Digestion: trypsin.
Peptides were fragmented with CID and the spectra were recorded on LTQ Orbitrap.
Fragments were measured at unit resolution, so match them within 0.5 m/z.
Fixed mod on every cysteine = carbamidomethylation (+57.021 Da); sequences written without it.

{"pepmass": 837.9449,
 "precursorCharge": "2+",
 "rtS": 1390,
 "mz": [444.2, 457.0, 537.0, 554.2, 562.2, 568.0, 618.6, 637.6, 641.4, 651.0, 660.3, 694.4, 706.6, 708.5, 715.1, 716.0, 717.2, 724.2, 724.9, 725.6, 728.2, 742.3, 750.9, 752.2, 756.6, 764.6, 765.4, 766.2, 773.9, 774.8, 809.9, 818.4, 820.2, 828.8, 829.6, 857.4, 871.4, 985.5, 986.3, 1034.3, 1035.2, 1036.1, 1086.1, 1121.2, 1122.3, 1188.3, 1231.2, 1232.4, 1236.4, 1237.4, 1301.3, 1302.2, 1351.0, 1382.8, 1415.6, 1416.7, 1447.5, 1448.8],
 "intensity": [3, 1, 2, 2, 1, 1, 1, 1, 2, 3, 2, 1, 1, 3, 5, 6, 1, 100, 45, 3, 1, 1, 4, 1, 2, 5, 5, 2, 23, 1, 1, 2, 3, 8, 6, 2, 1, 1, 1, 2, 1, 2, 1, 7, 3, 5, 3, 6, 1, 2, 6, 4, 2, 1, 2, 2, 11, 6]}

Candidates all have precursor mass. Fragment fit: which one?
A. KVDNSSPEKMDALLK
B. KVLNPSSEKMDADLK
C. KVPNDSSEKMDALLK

Answer: C

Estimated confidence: very strong, 99%
Fragment matches:
y13²⁺ 724.2
y14²⁺ 773.9
y13 1447.5
p-H2O²⁺ 828.8
y10 1121.2
b11 1231.2
y10+i 1122.3
y4 444.2
b13 1415.6
b13+i 1416.7
y9 1034.3
y7 818.4
y9+i 1035.2